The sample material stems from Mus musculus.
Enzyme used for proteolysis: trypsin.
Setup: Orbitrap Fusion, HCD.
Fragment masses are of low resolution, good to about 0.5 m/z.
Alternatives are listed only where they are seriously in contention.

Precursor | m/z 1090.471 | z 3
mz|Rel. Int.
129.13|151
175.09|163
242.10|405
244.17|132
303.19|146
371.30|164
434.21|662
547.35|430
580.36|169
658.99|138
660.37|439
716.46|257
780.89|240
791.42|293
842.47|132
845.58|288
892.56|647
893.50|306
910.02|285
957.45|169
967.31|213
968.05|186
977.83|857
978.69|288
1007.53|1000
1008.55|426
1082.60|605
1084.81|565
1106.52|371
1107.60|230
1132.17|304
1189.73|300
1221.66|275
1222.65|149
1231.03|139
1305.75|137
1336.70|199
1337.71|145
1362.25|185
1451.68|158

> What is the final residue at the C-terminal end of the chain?
Arginine, symbol R.

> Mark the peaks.
1007.53,y8
977.83,y16++
434.21,y3
892.56,y7
1082.60,b18++
1084.81,parent-H2O+++
660.37,y5
547.35,y4
1008.55,y8 iso1
242.10,b2
1106.52,y9
893.50,y7 iso1
1132.17,b19++
1189.73,b20++
791.42,y6
845.58,b14++
910.02,b15++
1221.66,y10
716.46,b12++
780.89,b13++
1107.60,y9 iso1
967.31,b16++ or y24+++
1336.70,y11
1362.25,b23++
957.45,b8
371.30,b3
175.09,y1
1451.68,y12
1222.65,y10 iso1
303.19,y2
1337.71,y11 iso1
1231.03,b21-H2O++
658.99,b11++
1305.75,b22++
842.47,b7

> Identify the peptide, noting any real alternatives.
LQESKQKDEDDDEEEDDDVDTMLIMQR
Confidence: 99%

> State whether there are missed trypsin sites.
2 in total, after K5 and K7.

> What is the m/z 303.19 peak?
The ion y2 accounts for m/z 303.19: the last 2 residues (QR), charge 1+.

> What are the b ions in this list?
b2, b3, b7, b8, b11, b12, b13, b14, b15, b18, b19, b20, b22 and b23.

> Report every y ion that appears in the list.
y1, y2, y3, y4, y5, y6, y7, y8, y9, y10, y11, y12 and y16.